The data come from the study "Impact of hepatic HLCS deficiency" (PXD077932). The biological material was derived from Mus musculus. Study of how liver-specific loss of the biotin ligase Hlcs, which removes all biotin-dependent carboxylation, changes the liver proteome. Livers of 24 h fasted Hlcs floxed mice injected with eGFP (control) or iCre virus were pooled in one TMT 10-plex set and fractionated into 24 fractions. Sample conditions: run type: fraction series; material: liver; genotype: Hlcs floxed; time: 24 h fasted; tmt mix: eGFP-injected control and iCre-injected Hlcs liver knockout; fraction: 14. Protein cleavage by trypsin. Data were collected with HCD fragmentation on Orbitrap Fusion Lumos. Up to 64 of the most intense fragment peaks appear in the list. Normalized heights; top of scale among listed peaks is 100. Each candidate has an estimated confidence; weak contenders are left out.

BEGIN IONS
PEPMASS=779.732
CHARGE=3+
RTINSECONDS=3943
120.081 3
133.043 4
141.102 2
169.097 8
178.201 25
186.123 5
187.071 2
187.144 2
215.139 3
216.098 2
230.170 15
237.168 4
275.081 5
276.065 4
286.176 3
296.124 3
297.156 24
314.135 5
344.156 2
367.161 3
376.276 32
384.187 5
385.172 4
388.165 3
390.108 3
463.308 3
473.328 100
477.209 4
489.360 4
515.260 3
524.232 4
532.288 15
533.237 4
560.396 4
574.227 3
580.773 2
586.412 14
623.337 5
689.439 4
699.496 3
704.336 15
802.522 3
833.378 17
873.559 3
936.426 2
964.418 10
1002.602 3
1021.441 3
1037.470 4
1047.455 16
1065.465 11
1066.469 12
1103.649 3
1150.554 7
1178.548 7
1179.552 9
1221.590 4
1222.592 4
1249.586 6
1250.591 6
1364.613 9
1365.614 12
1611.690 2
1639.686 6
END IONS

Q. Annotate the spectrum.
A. 376.276 (y1 +K[TMT6plex]), 473.328 (y2 +P), 237.168 (y2^2), 586.412 (y3 +L), 699.496 (y4 +L), 532.288 (b4), 704.336 (b6 +GD), 833.378 (b7 +E), 964.418 (b8 +M), 1065.465 (b9 +T), 533.237 (b9^2), 1178.548 (b10 +L), 1249.586 (b11 +A), 1364.613 (b12 +D), 515.260 (b4-NH3), 344.156 (b6-NH3^2), 1047.455 (b9-H2O), 524.232 (b9-H2O^2), 580.773 (b10-H2O^2), 936.426 (a8), 1037.470 (a9), 1150.554 (a10), 1221.590 (a11), 187.071 (internal-AD), 187.144 (internal-TL-CO), 215.139 (internal-TL), 275.081 (internal-C[Carbamidomethyl]N), 276.065 (internal-DC[Carbamidomethyl]), 286.176 (internal-TLA), 388.165 (internal-C[Carbamidomethyl]NL), 390.108 (internal-DC[Carbamidomethyl]N), 120.081 (imm F), 133.043 (imm C(cam)), 230.170 (intact tag), 1066.469 (b9 13C), 1179.552 (b10 13C), 1222.592 (a11 13C), 1250.591 (b11 13C), 1365.614 (b12 13C)

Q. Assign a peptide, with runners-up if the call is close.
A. RFLDGDEMTLADC[Carbamidomethyl]NLLPK[TMT6plex] (0.99)

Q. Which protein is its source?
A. Chloride intracellular channel protein 4 (Clic4, Q9QYB1), residues 177 to 194.

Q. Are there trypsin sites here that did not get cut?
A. The peptide has 1, after R1.